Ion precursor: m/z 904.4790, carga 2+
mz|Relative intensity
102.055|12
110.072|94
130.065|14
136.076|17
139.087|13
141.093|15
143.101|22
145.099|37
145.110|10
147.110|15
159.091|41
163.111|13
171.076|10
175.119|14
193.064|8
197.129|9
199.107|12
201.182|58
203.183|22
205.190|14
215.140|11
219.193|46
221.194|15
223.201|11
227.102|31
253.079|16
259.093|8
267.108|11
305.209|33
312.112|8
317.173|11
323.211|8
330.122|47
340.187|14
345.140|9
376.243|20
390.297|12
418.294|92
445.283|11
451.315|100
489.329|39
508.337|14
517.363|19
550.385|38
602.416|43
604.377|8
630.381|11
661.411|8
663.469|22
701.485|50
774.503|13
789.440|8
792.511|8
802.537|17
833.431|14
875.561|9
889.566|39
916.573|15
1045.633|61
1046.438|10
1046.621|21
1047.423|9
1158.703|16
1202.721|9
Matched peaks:
y1	193.06
y2	330.12
b1	418.29
b2	517.36
b4	661.41
b5	774.50
b6	875.56
b9	1202.72
y2-H2O	312.11
a1	390.30
Imm-E	102.06
Imm-H	110.07
intact tag	305.21
Candidates:
1) [iTRAQ8plex]-LVSGLTLVDFEHC[Propionamide] - 0.90
Theoretical neutral mass: 1806.9493 Da
Mass error: -3.2 ppm
Bond coverage: 8 of 12
Protein's organism: Penaeus vannamei

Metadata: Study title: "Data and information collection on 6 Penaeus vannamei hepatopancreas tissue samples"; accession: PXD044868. The sample was prepared from Penaeus vannamei. Sample details: material: hepatopancreas; treatment: white spot syndrome virus infection; time: 12 h post infection. Digest: trypsin. Source instrument: Q Exactive HF.